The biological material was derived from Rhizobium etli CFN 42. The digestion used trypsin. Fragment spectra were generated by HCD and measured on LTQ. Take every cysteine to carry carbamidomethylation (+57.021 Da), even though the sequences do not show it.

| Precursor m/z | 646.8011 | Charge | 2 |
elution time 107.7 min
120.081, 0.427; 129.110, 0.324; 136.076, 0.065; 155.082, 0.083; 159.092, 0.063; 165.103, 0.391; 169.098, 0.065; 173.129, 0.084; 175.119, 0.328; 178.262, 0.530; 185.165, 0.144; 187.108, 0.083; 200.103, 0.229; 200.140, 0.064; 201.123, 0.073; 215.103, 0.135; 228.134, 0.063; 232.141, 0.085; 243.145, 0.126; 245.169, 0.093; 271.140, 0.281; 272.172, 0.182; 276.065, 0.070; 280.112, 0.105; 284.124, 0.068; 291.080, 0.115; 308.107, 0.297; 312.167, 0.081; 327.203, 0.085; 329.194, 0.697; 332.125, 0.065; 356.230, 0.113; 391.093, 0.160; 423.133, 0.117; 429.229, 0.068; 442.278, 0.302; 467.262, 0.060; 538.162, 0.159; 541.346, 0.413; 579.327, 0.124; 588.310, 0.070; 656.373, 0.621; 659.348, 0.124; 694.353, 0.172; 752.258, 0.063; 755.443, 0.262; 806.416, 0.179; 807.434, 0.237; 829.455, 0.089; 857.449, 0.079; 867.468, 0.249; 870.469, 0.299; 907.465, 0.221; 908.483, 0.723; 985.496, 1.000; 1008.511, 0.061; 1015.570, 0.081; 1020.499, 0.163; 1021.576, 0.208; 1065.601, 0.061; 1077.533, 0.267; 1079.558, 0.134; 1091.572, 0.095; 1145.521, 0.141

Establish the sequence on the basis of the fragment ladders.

With a charge of 2+, the precursor at m/z 646.8011 amounts to 1291.588 Da as a neutral molecule.

y ladder as read from the C-terminus, with water plus a proton (19.018) as the base:
y1 175.119: +156.101 = R
y2 232.141: +57.022 = G
y3 329.194: +97.053 = P
y4 442.278: +113.084 = L/I
y5 541.346: +99.068 = V
y6 656.373: +115.027 = D
y7 755.443: +99.070 = V
y8 870.469: +115.026 = D
y9 985.496: +115.027 = D
y10 1145.521: +160.025 = C(+57.02)
Mass difference, last y ion to MH+: 147.07 = F

Stepping through the b ions from the N-terminus, beginning from a proton (1.007):
b2 308.107: +307.100 = a mass that would fit C(+57.02) + F
b3 423.133: +115.026 = D
b4 538.162: +115.029 = D
b6 752.258: +214.096 = a mass that would fit D + V

The match is FCDDVDVLPGR (calculated mass 1291.587 Da). Note that the steps do not separate L from I.

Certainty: confident
Peak assignments: y1+ +R (175.119), y2+ +G (232.141), y3+ +P (329.194), y4+ +L (442.278), y5+ +V (541.346), y6+ +D (656.373), y7+ +V (755.443), y8+ +D (870.469), y9+ +D (985.496), y10+ +C (1145.521), b2+ +FC (308.107), b3+ +D (423.133), b4+ +D (538.162), b6+ +VD (752.258), y3-NH3+ (312.167), a2+ (280.112), internal PG (155.082), internal DV-CO (187.108), internal DV (215.103), internal CD (276.065), internal CDD (391.093), F immonium (120.081)